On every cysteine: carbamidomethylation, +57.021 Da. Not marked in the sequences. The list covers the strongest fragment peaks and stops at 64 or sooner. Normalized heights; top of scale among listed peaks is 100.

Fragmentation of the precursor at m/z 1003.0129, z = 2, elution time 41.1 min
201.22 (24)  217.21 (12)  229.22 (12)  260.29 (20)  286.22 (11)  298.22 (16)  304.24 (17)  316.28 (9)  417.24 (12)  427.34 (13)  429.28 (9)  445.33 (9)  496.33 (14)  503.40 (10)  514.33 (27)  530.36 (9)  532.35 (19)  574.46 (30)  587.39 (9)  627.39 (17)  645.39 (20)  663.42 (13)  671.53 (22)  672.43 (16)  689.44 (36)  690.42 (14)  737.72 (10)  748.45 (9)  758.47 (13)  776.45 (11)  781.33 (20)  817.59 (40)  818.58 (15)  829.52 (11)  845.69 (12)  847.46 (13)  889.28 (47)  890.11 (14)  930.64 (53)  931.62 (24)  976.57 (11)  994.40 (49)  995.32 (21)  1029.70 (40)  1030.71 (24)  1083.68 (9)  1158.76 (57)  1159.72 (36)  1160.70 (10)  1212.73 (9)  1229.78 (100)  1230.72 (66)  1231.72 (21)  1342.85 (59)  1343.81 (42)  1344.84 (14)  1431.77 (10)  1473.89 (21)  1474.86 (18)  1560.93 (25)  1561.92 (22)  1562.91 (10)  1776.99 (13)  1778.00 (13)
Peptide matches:
  EVSESMLAEVLKDANELK (99%)
Modifications: none
Calculated monoisotopic mass: 2004.0085 Da
Precursor error: +1.4 ppm
Matched intensity: 83%
Cleavages seen: 14 of 17
Order not fixed by the main ion series: E1-V2, N15-E16, L17-K18
Fragment annotation:
| m/z | ion |
|---|---|
| 1229.78 | y11 |
| 1230.72 | y11 iso1 |
| 1342.85 | y12 |
| 1158.76 | y10 |
| 930.64 | y8 |
| 994.40 | precursor-H2O^2 |
| 889.28 | y16^2 |
| 1343.81 | y12 iso1 |
| 1029.70 | y9 |
| 817.59 | y7 |
| 1159.72 | y10 iso1 |
| 689.44 | y6 |
| 574.46 | y5 |
| 514.33 | b5-H2O |
| 1560.93 | y14 |
| 201.22 | a2 |
| 1030.71 | y9 iso1 |
| 931.62 | y8 iso1 |
| 1561.92 | y14 iso1 |
| 671.53 | y6-H2O |
| 1473.89 | y13 |
| 260.29 | y2 |
| 645.39 | b6-H2O |
| 532.35 | b5 |
| 1474.86 | y13 iso1 |
| 298.22 | b3-H2O |
| 818.58 | y7 iso1 |
| 690.42 | y6 iso1 |
| 427.34 | b4-H2O |
| 847.46 | b8 |
| 1776.99 | y16 |
| 663.42 | b6 |
| 758.47 | b7-H2O |
| 1778.00 | y16 iso1 |
| 229.22 | b2 |
| 417.24 | a4 |
| 845.69 | y15^2 |
| 776.45 | b7 |
| 976.57 | b9 |
| 829.52 | b8-H2O |
| 737.72 | y13^2 |
| 1431.77 | b13 |
| 503.40 | y4 |
| 1212.73 | y11-NH3 |
| 445.33 | b4 |
| 748.45 | a7 |
| 316.28 | b3 |

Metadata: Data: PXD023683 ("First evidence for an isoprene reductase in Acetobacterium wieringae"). Sample details: organism: enrichment culture (Acetobacterium wieringae and Comamonas sp.); material: cells; medium: H2/bicarbonate minimal medium; treatment: isoprene; time: 10 days. The peptides result from digestion with trypsin. Instrument = Orbitrap Fusion Lumos; fragmentation = HCD. MS2 resolution: low (0.5 m/z tolerance).